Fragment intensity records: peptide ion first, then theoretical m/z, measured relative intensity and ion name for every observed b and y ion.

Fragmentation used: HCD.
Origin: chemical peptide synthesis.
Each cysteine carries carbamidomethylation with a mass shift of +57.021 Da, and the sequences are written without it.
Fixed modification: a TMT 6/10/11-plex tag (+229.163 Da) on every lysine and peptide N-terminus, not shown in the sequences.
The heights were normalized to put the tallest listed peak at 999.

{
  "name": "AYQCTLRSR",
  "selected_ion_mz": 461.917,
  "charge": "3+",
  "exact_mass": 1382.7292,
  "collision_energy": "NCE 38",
  "peak_mz": [175.1190, 209.6297, 262.1510, 266.1717, 301.2073, 316.6956, 396.7109, 460.7402, 464.2707, 531.3362, 542.2719, 561.8000, 592.3292, 605.3160, 632.3839, 752.3599, 792.4145, 853.4075],
  "relInt": [596, 35, 298, 88, 543, 53, 70, 88, 999, 70, 403, 105, 666, 210, 53, 123, 88, 70],
  "ion": ["y1", "y3²⁺", "y2", "y4²⁺", "b1", "y5²⁺", "y6²⁺", "y7²⁺", "b2", "y4", "y8²⁺", "b7²⁺", "b3", "b8²⁺", "y5", "b4", "y6", "b5"]
}

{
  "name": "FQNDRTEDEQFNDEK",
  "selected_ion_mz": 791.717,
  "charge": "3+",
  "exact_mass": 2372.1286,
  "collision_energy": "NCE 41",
  "peak_mz": [376.2757, 377.2386, 445.7377, 496.2616, 505.3183, 560.7828, 569.7825, 618.2963, 619.3401, 620.3453, 682.8176, 691.8173, 734.3671, 746.8469, 820.3811, 877.4026, 877.9052, 881.4566, 890.4682, 934.9161, 999.4374, 1009.5152, 1120.5585, 1138.5577, 1235.5854, 1253.5847, 1364.6279, 1382.6273],
  "relInt": [629, 400, 100, 20, 999, 160, 70, 679, 210, 380, 170, 40, 879, 130, 110, 50, 60, 210, 20, 130, 40, 90, 70, 120, 180, 20, 70, 30],
  "ion": ["y1", "b1", "b5²⁺", "b6²⁺", "y2", "b7²⁺", "y7²⁺", "b8²⁺", "b3", "y3", "b9²⁺", "y9²⁺", "b4", "b10²⁺", "b11²⁺", "b12²⁺", "y12²⁺", "y5", "b5", "b13²⁺", "b14²⁺", "y6", "b7", "y7", "b8", "y8", "b9", "y9"]
}

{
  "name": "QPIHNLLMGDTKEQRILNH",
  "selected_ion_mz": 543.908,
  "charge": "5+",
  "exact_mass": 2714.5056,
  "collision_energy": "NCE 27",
  "peak_mz": [156.0768, 270.1197, 353.2159, 358.2288, 383.2037, 390.7274, 410.2374, 455.2816, 456.6034, 466.7794, 513.9529, 523.3214, 557.6331, 568.3656, 588.8417, 595.3277, 633.0224, 633.8776, 646.0291, 671.0367, 674.8658, 684.4015, 705.4245, 716.7230, 770.4257, 780.4475, 835.9459, 892.4880],
  "relInt": [999, 70, 529, 659, 50, 160, 959, 140, 160, 410, 30, 180, 210, 869, 30, 200, 70, 50, 30, 30, 40, 60, 70, 30, 150, 30, 170, 110],
  "ion": ["y1", "y2", "b4²⁺", "b1", "y3", "y6²⁺", "b5²⁺", "b2", "y9³⁺", "b6²⁺", "y11³⁺", "b7²⁺", "y12³⁺", "b3", "b8²⁺", "y13³⁺", "y14³⁺", "y8²⁺", "b13³⁺", "y15³⁺", "b10²⁺", "y9²⁺", "b4", "y16³⁺", "y11²⁺", "y6", "y12²⁺", "y13²⁺"]
}

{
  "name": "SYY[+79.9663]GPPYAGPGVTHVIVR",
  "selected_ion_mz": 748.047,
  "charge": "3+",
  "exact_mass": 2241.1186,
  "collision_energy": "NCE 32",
  "peak_mz": [175.1190, 274.1874, 312.2030, 317.2022, 362.7269, 387.2714, 412.2610, 440.7718, 480.2656, 486.3398, 489.2982, 517.8089, 553.3275, 623.3987, 683.3855, 723.2952, 724.4464, 731.9119, 780.3167, 823.5148, 877.3694, 878.9003, 880.5363, 928.4345, 977.5891, 1034.6106, 1105.6477, 1137.4856, 1208.5227, 1265.5441, 1268.7109, 1365.7638],
  "relInt": [80, 30, 30, 30, 40, 70, 20, 20, 50, 80, 450, 360, 160, 120, 20, 80, 250, 90, 999, 50, 140, 30, 120, 20, 290, 410, 240, 120, 140, 110, 70, 50],
  "ion": ["y1", "y2", "y5²⁺", "b1", "y6²⁺", "y3", "y7²⁺", "y8²⁺", "b2", "y4", "y9²⁺", "y10²⁺", "y11²⁺", "y5", "y13²⁺", "b3", "y6", "y14²⁺", "b4", "y7", "b5", "b14²⁺", "y8", "b15²⁺", "y9", "y10", "y11", "b7", "b8", "b9", "y12", "y13"]
}